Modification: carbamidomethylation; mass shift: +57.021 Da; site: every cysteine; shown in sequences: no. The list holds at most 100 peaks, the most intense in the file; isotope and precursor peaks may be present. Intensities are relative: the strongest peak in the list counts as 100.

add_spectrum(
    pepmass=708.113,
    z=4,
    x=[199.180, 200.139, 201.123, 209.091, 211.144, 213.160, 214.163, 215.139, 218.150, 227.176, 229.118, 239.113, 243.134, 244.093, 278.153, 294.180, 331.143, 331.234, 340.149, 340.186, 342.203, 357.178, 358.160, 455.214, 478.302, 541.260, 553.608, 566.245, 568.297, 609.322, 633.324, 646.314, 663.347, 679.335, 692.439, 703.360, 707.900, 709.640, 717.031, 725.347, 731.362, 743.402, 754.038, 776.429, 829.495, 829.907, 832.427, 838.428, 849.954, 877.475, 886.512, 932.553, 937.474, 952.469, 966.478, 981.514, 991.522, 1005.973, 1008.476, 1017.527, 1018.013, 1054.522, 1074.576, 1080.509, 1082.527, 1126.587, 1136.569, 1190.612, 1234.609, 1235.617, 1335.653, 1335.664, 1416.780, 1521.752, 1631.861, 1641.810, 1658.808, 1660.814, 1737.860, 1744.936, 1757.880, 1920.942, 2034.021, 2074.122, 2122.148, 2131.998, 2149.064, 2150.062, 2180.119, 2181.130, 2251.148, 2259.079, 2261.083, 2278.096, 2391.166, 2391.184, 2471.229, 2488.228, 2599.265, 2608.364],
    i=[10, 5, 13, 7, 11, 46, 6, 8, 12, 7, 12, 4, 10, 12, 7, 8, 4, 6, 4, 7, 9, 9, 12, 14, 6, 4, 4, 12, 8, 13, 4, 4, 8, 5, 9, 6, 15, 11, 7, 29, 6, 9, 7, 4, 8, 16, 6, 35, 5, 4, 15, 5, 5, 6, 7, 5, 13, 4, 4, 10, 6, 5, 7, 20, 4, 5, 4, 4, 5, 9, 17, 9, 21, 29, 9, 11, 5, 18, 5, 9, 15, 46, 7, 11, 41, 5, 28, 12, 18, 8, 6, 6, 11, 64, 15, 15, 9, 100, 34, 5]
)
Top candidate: IVEPLEDIYVHSVTCGMGHTLFIAK [near certain]
Modifications: only the fixed ones
Theoretical neutral mass: 2828.4241 Da
Intensity explained: 58%
Bonds covered: 19 of 24
Protein: RCC1-like domain-containing protein (NEMVEDRAFT_v1g179224, A7RL61)
Taxon: Nematostella vectensis
Assignments:
ion	m/z
y2-H2O	200.139
y2-NH3	201.123
internal-PL	211.144
b2	213.160
b2 M+1	214.163
internal-TL	215.139
y2	218.150
internal-VE	229.118
internal-HT	239.113
internal-LE	243.134
y3	331.234
internal-LED-H2O	340.149
internal-EPL	340.186
b3	342.203
internal-LED	358.160
internal-PLED	455.214
y4	478.302
y15 3+	553.608
internal-PLEDI	568.297
y6	692.439
y19 3+	717.031
internal-PLEDIY	731.362
y7	829.495
y15 2+	829.907
y8	886.512
y17-NH3 2+	952.469
y18 2+	1017.527
y10	1074.576
y11	1234.609
y22-H2O 2+	1235.617
y12	1335.653
y14	1521.752
y15-NH3	1641.810
y15	1658.808
b15-H2O	1737.860
y16	1757.880
y17	1920.942
y18	2034.021
y19-NH3	2131.998
y19	2149.064
y19 M+1	2150.062
y20-NH3	2261.083
y20	2278.096
y21	2391.184
y22-NH3	2471.229
y22	2488.228
y23-H2O	2599.265

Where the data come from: Origin (species): Nematostella vectensis. Proteins were subjected to digestion with trypsin. Instrument = Q Exactive. Charge deconvolution was applied to those fragments whose charge was readable.